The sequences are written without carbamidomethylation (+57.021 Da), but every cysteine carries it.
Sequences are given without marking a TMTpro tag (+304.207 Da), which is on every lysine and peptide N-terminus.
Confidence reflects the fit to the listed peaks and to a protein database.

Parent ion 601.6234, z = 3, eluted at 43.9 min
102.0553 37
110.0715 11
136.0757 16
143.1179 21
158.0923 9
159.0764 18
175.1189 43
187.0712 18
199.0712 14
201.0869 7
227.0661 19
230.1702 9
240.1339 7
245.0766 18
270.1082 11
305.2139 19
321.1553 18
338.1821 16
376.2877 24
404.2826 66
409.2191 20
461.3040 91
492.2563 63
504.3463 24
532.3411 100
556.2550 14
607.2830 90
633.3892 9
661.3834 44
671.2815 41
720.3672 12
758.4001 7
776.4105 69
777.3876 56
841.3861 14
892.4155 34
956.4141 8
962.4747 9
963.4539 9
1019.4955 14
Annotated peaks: 175.1189 y1 +R, 338.1821 y2 +Y, 409.2191 y3 +A, 556.2550 y4 +M[Oxidation], 671.2815 y5 +D, 841.3861 y7 +GI, 956.4141 y8 +D, 404.2826 b1 +V, 461.3040 b2 +G, 532.3411 b3 +A, 661.3834 b4 +E, 776.4105 b5 +D, 962.4747 b7 +AD, 1019.4955 b8 +G, 158.0923 y1-NH3, 321.1553 y2-NH3, 492.2563 y4-CH4SO, 607.2830 y5-CH4SO, 720.3672 y6-CH4SO, 777.3876 y7-CH4SO, 892.4155 y8-CH4SO, 963.4539 y9-CH4SO, 758.4001 b5-H2O, 376.2877 a1, 504.3463 a3, 633.3892 a4, 159.0764 int DA-CO, 187.0712 int DA, 201.0869 int AE, 227.0661 int ED-H2O, 245.0766 int ED, 102.0553 immonium E, 136.0757 immonium Y, 305.2139 intact tag
Peptide: VGAEDADGIDM[Oxidation]AYR
Probability: 0.99
Competing matches: nothing close
PTMs: oxidation on M11
Formula: C69[13C]7H120N18[15N]2O28S
Explained intensity: 94%
Bonds covered: 13 of 13
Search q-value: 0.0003
Protein: Alanine--tRNA ligase, cytoplasmic (AARS1, P49588)
Measured neutral mass: 1801.848 Da
Residues whose order the peaks leave open: none

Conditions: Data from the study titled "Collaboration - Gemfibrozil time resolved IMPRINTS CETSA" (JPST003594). The sample analysed here came from Homo sapiens. The sample was digested using trypsin. The instrument in this experiment was Q Exactive; ions were fragmented by HCD.